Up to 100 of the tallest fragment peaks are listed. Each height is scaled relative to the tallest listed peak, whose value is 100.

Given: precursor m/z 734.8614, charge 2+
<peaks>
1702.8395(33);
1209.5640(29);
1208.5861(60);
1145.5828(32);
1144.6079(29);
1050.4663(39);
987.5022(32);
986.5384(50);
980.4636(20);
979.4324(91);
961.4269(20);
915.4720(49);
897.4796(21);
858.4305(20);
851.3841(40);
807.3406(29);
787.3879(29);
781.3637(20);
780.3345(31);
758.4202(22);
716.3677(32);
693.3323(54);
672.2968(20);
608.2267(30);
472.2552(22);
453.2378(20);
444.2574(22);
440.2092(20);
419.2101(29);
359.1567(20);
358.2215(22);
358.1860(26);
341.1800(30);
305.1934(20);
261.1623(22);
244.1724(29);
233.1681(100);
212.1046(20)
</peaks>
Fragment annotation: y2 +PK at 244.1724; y3 +N at 358.2215; y6 +STM[Oxidation] at 693.3323; y7 +S at 780.3345; y8 +A at 851.3841; y10 +GA at 979.4324; y11 +A at 1050.4663; y13 +GT at 1208.5861; b2 +FI at 261.1623; y3-NH3 at 341.1800; y7-CH4SO at 716.3677; y9-CH4SO at 858.4305; y10-CH4SO at 915.4720; y10-H2O at 961.4269; b5-H2O at 472.2552; b9-H2O at 758.4202; a2 at 233.1681; internal-NP at 212.1046
Leading candidate: FIGTAGAASSTM[Oxidation]NPK (very high, 99%)
Mods: oxidation on M12 | Mass error: +3.7 ppm | Matched intensity: 57% | Bonds covered: 8 of 14 | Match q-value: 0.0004 | Measured neutral mass: 1467.708 Da | Order taken from the database: F1-I2, G3-T4, G6-A7, S10-M12, P14-K15

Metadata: Organisms in this study: Arabidopsis thaliana and Zea mays. The proteins were cleaved with trypsin. Note that the instrument was TripleTOF 5600.